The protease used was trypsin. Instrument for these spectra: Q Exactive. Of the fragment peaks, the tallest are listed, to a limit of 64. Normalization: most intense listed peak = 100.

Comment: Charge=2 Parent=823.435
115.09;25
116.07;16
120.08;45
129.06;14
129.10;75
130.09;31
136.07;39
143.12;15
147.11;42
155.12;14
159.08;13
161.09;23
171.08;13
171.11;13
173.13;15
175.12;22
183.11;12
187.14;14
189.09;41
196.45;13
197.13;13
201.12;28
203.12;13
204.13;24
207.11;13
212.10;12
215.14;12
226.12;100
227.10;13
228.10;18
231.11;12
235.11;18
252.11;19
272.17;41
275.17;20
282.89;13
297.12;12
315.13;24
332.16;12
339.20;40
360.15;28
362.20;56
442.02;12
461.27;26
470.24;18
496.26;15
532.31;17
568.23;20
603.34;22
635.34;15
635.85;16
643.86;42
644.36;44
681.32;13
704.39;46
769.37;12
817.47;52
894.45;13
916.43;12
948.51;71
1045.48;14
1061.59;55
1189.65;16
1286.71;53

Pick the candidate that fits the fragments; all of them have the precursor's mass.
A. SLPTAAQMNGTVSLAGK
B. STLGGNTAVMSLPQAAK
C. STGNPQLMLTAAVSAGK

(C)
The b and y ion matches total 4 for A, 2 for B and 16 for C.

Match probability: 99%
Annotated peaks: {"int PQ": 226.12, "y(1)-H2O+": 129.10, "y(10)+": 948.51, "y(4)+": 362.20, "y(11)+": 1061.59, "y(13)+": 1286.71, "y(9)+": 817.47, "y(8)+": 704.39, "y(13)++ iso1": 644.36, "y(1)+": 147.11, "y(13)++": 643.86, "b(2)+": 189.09, "int PQL": 339.20, "y(1)-NH3+": 130.09, "b(4)+": 360.15, "y(5)+": 461.27, "y(2)+": 204.13, "a(2)+": 161.09, "y(7)+": 603.34, "b(6)-NH3+": 568.23, "y(3)+": 275.17, "b(3)-H2O+": 228.10, "int PQLM": 470.24, "y(6)+": 532.31, "y(13)-NH3++ iso1": 635.85, "y(12)+": 1189.65, "y(13)-NH3++": 635.34, "int AV-CO": 143.12, "int LT-CO": 187.14, "int AG": 129.06, "int AV": 171.11, "b(2)-H2O+": 171.08, "b(7)-NH3+": 681.32, "int LT-H2O": 197.13, "int TG": 159.08, "int NP": 212.10, "a(4)+": 332.16, "int LT": 215.14}